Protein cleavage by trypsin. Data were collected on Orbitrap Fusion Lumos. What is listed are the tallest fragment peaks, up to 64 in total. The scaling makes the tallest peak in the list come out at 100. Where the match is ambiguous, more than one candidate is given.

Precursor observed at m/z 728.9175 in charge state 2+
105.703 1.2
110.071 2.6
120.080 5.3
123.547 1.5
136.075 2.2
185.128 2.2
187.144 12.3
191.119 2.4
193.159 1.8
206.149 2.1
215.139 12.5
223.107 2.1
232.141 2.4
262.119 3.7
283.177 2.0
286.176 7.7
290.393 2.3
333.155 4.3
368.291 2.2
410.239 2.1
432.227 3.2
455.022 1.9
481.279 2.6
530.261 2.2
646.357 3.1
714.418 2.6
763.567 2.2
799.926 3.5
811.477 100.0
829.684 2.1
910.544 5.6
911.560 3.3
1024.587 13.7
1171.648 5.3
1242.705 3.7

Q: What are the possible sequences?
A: TLAFNVPGGVVAVGR 0.99

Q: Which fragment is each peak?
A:
m/z 120.080: imm. F
m/z 185.128: internal-LA
m/z 187.144: a2
m/z 215.139: b2
m/z 232.141: y2
m/z 262.119: internal-FN
m/z 286.176: b3
m/z 333.155: internal-AFN
m/z 410.239: internal-PGGVV
m/z 432.227: internal-AFNV
m/z 481.279: internal-PGGVVA
m/z 530.261: b5-NH3
m/z 646.357: b6
m/z 714.418: y8
m/z 811.477: y9
m/z 910.544: y10
m/z 1024.587: y11
m/z 1171.648: y12
m/z 1242.705: y13

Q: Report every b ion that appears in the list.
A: b2, b3 and b6.